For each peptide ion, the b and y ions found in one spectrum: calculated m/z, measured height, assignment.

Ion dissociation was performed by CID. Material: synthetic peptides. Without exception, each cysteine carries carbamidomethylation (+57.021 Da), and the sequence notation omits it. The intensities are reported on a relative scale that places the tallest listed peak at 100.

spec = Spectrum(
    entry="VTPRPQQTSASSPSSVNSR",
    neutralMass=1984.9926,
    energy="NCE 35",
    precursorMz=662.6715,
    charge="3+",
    x=[201.123,262.151,276.169,281.651,298.176,325.167,340.198,373.693,376.194,404.227,417.209,454.277,454.751,460.725,475.262,496.244,498.267,533.786,539.760,551.330,562.294,577.302,590.284,620.818,649.326,654.313,669.344,679.389,712.860,718.342,746.379,756.376,766.869,805.910,807.447,833.411,844.919,862.932,893.446,906.448,908.495,920.443,943.969,991.480,995.527,1066.564,1078.512,1153.596,1179.560,1240.628],
    I=[2,1,1,1,1,1,1,19,4,1,6,5,5,2,7,1,7,23,2,1,9,15,16,31,7,2,1,1,3,1,100,2,3,4,2,18,1,2,61,1,2,21,1,6,3,4,2,3,1,7],
    ann=["b2","y2","b5++","y5++","b3","y6++","b6++","y7++","y3","b7++","y8++","b4","b8++","y9++","y4","y10++","b9++","b10++","y11++","b5","y5","b11++","y12++","b12++","y6","y13++","b13++","b6","b14++","y14++","y7","b15++","y15++","b16++","b7","y8","y16++","b17++","y17++","b18++","b8","y9","y18++","y10","b9","b10","y11","b11","y12","b12"]
)

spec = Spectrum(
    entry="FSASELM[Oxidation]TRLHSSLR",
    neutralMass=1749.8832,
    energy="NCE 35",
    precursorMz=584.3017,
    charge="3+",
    x=[175.119,188.121,235.108,288.203,300.167,306.145,356.709,375.235,393.177,434.759,462.267,485.283,520.247,522.219,558.801,599.326,615.343,635.304,645.319,679.864,688.835,712.410,723.380,732.351,758.899,782.339,788.893,802.415,868.511,883.387,969.559,1039.488,1152.572],
    I=[1,1,7,7,1,1,1,2,1,2,5,10,4,2,6,3,19,1,3,16,2,3,50,1,100,1,2,42,1,1,1,1,1],
    ann=["y1","y3++","b2","y2","y5++","b3","y6++","y3","b4","y7++","y4","y8++","b9++","b5","y9++","y5","y10++","b6","b11++","y11++","b12++","y6","y12++","b13++","y13++","b7","b14++","y14++","y7","b8","y8","b9","b10"]
)

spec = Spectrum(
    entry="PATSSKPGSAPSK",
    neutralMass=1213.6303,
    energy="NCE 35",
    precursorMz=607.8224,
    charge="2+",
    x=[234.145,270.145,331.198,357.177,386.222,429.738,442.727,444.209,473.254,491.254,523.777,534.770,546.288,559.296,572.304,643.341,771.436,813.410,858.468,884.447,945.500,1046.548,1068.532,1117.585],
    I=[5,16,24,7,11,3,11,15,17,13,65,15,17,100,50,84,16,14,18,48,20,32,10,6],
    ann=["y2","b3","y3","b4","y8++","y9++","b10++","b5","y10++","b11++","y11++","b12++","y6","y12++","b6","y7","y8","b9","y9","b10","y10","y11","b12","y12"]
)

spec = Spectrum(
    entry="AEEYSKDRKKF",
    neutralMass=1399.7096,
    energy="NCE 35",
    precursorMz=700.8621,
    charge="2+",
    x=[201.087,294.181,330.130,347.206,411.253,412.177,422.276,490.228,493.193,536.301,554.275,578.377,600.822,665.344,693.404,708.320,821.499,908.531,979.448,1071.595,1107.543,1200.637,1235.638],
    I=[1,29,9,6,5,2,19,26,7,100,19,16,38,39,5,3,2,6,5,16,26,1,8],
    ann=["b2","y2","b3","y5++","y6++","b7++","y3","b8++","b4","y8++","b9++","y4","y9++","y10++","y5","b6","y6","y7","b8","y8","b9","y9","b10"]
)

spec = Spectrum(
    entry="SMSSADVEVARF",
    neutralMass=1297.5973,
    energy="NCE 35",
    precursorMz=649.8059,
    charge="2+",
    x=[219.080,306.112,322.187,393.144,393.224,418.219,453.738,464.181,492.293,497.254,540.770,567.266,579.208,606.290,621.336,678.276,720.404,807.319,835.431,906.387,906.468,977.424,993.500,1080.532,1133.526],
    I=[4,2,15,17,17,1,1,4,12,1,8,100,5,2,26,7,8,6,18,14,14,8,7,20,4],
    ann=["b2","b3","y2","b4","y3","y7++","y8++","b5","y4","y9++","y10++","b11++","b6","y11++","y5","b7","y6","b8","y7","b9","y8","b10","y9","y10","b11"]
)

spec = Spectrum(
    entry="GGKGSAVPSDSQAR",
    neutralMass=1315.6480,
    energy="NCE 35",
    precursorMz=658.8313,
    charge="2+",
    x=[243.145,246.156,279.156,300.167,371.198,374.215,380.683,387.199,430.217,458.236,461.247,472.228,509.252,537.762,557.304,576.274,601.810,630.321,654.357,663.306,741.389,760.358,856.416,859.427,930.464,943.448,1017.496,1071.506,1074.517,1142.544],
    I=[1,1,1,2,1,1,1,3,1,7,11,1,1,1,52,1,12,1,1,1,1,100,8,14,6,1,5,1,11,2],
    ann=["b3","y2","b7++","b4","b9++","y3","y7++","b5","y8++","b6","y4","b11++","y10++","y11++","b7","y5","y12++","y13++","b8","y6","b9","y7","b10","y8","y9","b11","y10","b12","y11","b13"]
)

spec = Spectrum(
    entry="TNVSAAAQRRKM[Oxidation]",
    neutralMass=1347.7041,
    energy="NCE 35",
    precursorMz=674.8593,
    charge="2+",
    x=[216.098,294.148,315.166,438.745,450.238,450.249,474.264,517.780,528.289,567.314,592.336,805.446,899.469,947.520,1055.570,1183.665],
    I=[1,2,1,1,6,6,2,1,4,2,100,1,1,1,5,2],
    ann=["b2","y2","b3","y7++","b9++","y3","y8++","y9++","b10++","y10++","b11++","y6","b9","y8","b10","b11"]
)